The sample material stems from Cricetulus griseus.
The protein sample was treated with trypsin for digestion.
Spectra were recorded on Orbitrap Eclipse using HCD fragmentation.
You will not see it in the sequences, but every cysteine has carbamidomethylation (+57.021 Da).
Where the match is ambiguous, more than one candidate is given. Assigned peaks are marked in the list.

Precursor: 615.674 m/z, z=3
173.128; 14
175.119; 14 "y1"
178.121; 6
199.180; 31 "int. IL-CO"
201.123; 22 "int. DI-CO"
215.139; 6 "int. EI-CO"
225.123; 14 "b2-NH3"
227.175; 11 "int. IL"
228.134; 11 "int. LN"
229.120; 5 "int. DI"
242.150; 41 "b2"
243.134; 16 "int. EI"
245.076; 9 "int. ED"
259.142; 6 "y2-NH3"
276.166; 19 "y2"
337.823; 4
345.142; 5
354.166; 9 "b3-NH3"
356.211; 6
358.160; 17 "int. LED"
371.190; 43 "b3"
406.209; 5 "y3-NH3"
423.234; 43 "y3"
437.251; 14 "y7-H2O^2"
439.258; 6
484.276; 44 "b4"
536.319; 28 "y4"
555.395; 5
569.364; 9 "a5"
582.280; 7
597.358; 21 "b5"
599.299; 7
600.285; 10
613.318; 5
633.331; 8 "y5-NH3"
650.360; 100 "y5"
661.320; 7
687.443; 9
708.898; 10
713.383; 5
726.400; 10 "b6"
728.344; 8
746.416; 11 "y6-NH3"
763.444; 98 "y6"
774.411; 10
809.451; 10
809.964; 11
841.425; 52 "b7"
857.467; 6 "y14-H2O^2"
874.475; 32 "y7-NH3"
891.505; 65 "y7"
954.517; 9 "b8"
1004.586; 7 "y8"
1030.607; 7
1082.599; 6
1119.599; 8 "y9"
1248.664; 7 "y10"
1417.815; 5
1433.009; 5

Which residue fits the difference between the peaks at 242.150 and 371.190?
The gap amounts to 129.040; the matching residue is glutamate (E) at residue mass 129.043.

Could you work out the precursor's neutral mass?
1844.000 Da = 3 × (m/z − 1.00728).

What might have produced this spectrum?
LQEILEDIQLNLFTR (firm, 99%)

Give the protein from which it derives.
Bifunctional glutamate/proline--tRNA ligase (EPRS1, Q7SIA2), residues 1400 to 1414 (other genes whose proteins hold it: 1).

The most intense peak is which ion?
m/z 650.360 is due to y5, that is, the last 5 residues (NLFTR), charge 1+.

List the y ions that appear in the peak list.
y1, y2, y3, y4, y5, y6, y7, y8, y9 and y10.